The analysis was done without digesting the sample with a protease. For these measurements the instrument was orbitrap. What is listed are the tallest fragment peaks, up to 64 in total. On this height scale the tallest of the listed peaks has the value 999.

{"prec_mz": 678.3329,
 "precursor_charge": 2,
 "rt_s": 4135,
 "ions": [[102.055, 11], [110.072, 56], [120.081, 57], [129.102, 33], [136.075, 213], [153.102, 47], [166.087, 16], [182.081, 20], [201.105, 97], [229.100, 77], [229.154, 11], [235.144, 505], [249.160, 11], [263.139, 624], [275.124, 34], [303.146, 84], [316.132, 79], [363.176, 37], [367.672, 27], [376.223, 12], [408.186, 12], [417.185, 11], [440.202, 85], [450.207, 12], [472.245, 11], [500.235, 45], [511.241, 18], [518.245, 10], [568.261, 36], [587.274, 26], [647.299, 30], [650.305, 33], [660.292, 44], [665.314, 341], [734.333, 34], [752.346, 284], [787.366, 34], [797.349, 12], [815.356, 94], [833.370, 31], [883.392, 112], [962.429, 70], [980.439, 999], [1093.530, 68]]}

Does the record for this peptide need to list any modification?
Nope.

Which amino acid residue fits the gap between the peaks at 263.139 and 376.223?
gap=113.084; residue=leucine or isoleucine (L/I); residue mass=113.084

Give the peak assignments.
  166.087 y1 +F
  303.146 y2 +H
  440.202 y3 +H
  511.241 y4 +A
  568.261 y5 +G
  665.314 y6 +P
  752.346 y7 +S
  883.392 y8 +M
  980.439 y9 +P
  1093.530 y10 +I
  263.139 b2 +VY
  376.223 b3 +I
  734.333 y7-18
  367.672 y7-18(2+)
  962.429 y9-18
  235.144 a2
  201.105 internal PM-28
  229.100 internal PM
  275.124 internal HH
  316.132 internal PMS
  363.176 internal PGAH
  500.235 internal PGAHH
  110.072 Imm-H
  120.081 Imm-F
  136.075 Imm-Y

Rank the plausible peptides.
- VYIPMSPGAHHF, 99%